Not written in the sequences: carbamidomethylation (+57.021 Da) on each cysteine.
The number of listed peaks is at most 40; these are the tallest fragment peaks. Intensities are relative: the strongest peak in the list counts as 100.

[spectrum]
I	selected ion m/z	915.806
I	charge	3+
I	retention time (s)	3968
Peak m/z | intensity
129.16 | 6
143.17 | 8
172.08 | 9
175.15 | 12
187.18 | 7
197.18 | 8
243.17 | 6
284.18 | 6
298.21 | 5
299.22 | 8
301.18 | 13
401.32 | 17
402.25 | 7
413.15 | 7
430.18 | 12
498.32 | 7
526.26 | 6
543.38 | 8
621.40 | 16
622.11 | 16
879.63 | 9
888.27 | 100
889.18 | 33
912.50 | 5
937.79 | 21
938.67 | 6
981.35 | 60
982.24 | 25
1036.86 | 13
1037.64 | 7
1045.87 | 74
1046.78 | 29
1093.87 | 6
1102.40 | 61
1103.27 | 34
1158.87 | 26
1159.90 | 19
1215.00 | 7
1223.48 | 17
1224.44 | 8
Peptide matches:
1. NGEELLESVPYASDTIQNRLDIIR: 0.90
Modifications: none
Molecular formula: C118H193N33O42
Share of listed intensity explained: 63%
Precursor neutral mass: 2744.396 Da
Labelled peaks:
mz,ion
888.27,y(15)++
1045.87,y(18)++
1102.40,y(19)++
981.35,y(17)++ or b(18)++
1158.87,y(20)++
937.79,y(16)++
401.32,y(3)+
1223.48,y(21)++
621.40,y(10)++
301.18,b(3)+
430.18,b(4)+
175.15,y(1)+
172.08,b(2)+
543.38,b(5)+
413.15,b(4)-NH3+
498.32,y(4)-H2O+
284.18,b(3)-NH3+
526.26,b(5)-NH3+

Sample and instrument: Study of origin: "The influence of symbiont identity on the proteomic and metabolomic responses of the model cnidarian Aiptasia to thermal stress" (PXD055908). Biological source: Exaiptasia diaphana. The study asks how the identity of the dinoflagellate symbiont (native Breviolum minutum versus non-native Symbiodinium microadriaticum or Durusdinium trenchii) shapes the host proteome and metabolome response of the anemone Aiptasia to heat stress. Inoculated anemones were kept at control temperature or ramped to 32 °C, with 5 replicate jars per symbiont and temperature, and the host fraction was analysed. Sample conditions: material: host tissue fraction (symbionts removed). Cleaved with trypsin. Precursors were fragmented using HCD; instrument: Orbitrap Fusion Lumos. Expect fragment mass errors of up to 0.5 m/z.